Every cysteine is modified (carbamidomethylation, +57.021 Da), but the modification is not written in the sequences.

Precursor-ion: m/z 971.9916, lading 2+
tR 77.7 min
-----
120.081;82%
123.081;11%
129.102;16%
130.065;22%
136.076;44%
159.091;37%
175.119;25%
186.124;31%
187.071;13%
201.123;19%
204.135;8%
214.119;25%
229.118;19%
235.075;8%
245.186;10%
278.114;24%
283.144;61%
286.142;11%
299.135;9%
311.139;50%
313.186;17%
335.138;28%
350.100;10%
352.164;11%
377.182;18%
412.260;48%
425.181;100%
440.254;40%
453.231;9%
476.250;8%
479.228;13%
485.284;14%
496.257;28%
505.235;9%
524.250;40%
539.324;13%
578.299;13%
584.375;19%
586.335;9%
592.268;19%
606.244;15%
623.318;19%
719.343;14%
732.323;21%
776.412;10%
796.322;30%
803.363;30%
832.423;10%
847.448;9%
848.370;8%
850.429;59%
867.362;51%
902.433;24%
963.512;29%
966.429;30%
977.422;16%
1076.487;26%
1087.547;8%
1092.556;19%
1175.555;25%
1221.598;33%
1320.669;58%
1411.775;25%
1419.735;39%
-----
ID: FYNVVVEELPSNVADLL plus a sodium ion in place of a proton (+21.982 Da), site not determined
Confidence: probable
Assigned peaks: imm. F at 120.08, imm. Y at 136.08, int(NV-CO) at 186.12, int(VE-CO) at 201.12, int(NV) at 214.12, int(VE) at 229.12, y2 at 245.19, int(YN) at 278.11, a2 at 283.14, int(PSN) at 299.14, b2 at 311.14, int(NVV) at 313.19, int(YNV) at 377.18, b3 at 425.18, y4 at 453.23, int(YNVV) at 476.25, a4 at 496.26, b4 at 524.25, b5 at 623.32, y8-H2O at 832.42, y8 at 850.43, y9 at 963.51, y10 at 1092.56, y11 at 1221.60, y12 at 1320.67, y13 at 1419.74

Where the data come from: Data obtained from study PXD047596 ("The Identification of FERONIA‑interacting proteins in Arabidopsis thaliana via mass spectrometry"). The sample was obtained from Arabidopsis thaliana. Immunoprecipitated proteins on beads denatured in GdmCl, filter-aided trypsin digestion, C18 StageTip desalting; nanoLC C18 90 min gradient, Orbitrap data-dependent top-20 HCD MS/MS. The protein sample was treated with trypsin for digestion. Data were collected with HCD fragmentation on Q Exactive HF-X.